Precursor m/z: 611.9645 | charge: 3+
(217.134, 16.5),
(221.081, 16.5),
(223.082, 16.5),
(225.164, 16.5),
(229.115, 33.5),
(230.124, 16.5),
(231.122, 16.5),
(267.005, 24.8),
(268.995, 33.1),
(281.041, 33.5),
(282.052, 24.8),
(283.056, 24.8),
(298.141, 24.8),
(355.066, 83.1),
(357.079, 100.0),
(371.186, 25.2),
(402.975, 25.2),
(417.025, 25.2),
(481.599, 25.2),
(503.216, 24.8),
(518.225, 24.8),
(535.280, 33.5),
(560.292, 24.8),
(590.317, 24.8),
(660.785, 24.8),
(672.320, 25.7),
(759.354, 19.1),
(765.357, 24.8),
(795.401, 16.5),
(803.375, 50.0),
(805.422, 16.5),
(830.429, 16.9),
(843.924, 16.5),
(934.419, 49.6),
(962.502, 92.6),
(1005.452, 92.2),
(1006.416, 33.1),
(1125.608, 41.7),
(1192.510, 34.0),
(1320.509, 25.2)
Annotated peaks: y(8) 2+ (503.216), y(11) 2+ (660.785), y(5) (672.320), y(6) (803.375), y(7) (934.419), y(8) (1005.452)
Best match: GLFPVESVAMMHSIC[Carbamidomethyl]R
Est. probability: 0.90
Mods: carbamidomethylation on C15
Monoisotopic mass: 1832.8736 Da
Precursor error: -1.0 ppm
Bond coverage: 5 of 15
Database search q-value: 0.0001

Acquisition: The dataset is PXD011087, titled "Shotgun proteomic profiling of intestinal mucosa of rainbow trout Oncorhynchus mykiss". The sample is from Oncorhynchus mykiss. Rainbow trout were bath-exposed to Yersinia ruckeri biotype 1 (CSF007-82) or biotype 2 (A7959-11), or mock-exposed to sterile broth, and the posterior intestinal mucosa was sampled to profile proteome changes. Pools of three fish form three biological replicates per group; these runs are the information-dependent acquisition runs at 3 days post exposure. The sample: material: posterior intestinal mucosa; treatment: Yersinia ruckeri biotype 1 (CSF007-82) bath exposure; time: 3 days post exposure; extract: FASP tryptic digest. Cleaved with trypsin. Spectra from TripleTOF 5600.